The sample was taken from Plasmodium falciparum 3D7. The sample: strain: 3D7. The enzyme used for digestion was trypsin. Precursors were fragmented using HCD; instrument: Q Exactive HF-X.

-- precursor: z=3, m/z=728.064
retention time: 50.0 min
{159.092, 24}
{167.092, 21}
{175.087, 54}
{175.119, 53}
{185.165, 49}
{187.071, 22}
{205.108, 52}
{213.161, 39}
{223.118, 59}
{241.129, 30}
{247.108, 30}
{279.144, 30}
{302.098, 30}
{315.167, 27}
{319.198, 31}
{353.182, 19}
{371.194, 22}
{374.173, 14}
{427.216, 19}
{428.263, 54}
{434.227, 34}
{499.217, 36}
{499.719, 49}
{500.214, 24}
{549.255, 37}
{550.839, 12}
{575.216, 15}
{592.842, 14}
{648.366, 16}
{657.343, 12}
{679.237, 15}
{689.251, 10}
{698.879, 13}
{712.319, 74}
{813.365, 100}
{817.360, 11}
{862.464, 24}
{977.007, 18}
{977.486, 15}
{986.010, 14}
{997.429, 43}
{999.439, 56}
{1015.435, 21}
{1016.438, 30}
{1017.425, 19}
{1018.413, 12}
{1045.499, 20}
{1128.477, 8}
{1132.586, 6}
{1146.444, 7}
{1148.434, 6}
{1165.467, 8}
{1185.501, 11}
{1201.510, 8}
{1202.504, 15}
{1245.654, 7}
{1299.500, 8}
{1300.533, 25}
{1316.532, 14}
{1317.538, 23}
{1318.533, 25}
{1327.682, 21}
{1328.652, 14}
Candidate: VLMATNRPDTLDSALVRPGR (strong, 90%)
PTMs: none; Elemental formula: C92H160N30O29S; Cleavages seen: 5 of 19; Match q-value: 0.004; Protein match: 26S protease regulatory subunit 7, putative (PF3D7_1311500, Q8IEK3); Species: Plasmodium falciparum; Residues whose order the peaks leave open: V1-L2, M3-R7, P8-D9, T10-D12, S13-G19
Annotated peaks: y1 175.12, a2 185.17, b2 213.16, y8 2+ 428.26, y11 2+ 592.84, y13 2+ 698.88, y18-NH3 2+ 977.01, b12 1327.68